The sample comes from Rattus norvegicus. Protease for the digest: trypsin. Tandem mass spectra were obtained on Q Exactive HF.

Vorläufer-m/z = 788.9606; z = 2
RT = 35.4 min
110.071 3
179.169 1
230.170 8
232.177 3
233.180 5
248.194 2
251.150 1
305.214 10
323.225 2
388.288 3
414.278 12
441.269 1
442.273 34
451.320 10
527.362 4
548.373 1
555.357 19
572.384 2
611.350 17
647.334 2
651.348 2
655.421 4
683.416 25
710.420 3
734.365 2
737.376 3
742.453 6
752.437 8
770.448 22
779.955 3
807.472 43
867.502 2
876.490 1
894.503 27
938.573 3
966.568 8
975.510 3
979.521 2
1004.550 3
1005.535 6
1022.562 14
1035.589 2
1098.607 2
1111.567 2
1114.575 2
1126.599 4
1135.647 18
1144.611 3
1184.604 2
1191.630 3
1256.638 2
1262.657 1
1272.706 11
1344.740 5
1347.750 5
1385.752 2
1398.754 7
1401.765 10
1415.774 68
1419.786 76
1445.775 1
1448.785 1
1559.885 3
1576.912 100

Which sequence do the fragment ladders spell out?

A neutral mass of 1575.907 Da follows from the precursor at m/z 788.9606 with charge 2+.

y series, C-terminal residue first, counted from water plus a proton (19.018):
y1 451.320: +432.302 = K(+304.21)
y2 611.350: +160.030 = C(+57.02)
y3 710.420: +99.070 = V
y4 807.472: +97.052 = P
y5 894.503: +87.031 = S
y6 1022.562: +128.059 = Q
y7 1135.647: +113.085 = L/I
Subtract the last y ion from the whole peptide (MH+): 441.27 = H with the terminal +304.21

The b-ion series, read from the N-terminus, with a start of 1.007 (one proton):
b1 442.273: +441.266 = H with the terminal +304.21
b2 555.357: +113.084 = L/I
b3 683.416: +128.059 = Q
b4 770.448: +87.032 = S
b5 867.502: +97.054 = P
b6 966.568: +99.066 = V
b7 1126.599: +160.031 = C(+57.02)
From the final b ion to the full peptide (MH+, water subtracted): 432.30 = K(+304.21)

Peptide matched to the spectrum: [TMTpro]-HLQSPVC[Carbamidomethyl]K[TMTpro], computed mass 1575.905 Da. Telling L from I takes more than these masses.

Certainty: 99%
Peak assignments:
451.320: y1
611.350: y2
710.420: y3
807.472: y4
894.503: y5
1022.562: y6
1135.647: y7
442.273: b1
555.357: b2
683.416: b3
770.448: b4
867.502: b5
966.568: b6
1126.599: b7
876.490: y5-H2O
1004.550: y6-H2O
1005.535: y6-NH3
752.437: b4-H2O
414.278: a1
527.362: a2
655.421: a3
742.453: a4
938.573: a6
1098.607: a7
779.955: precursor-H2O²⁺
1576.912: precursor
110.071: imm H
305.214: cleaved tag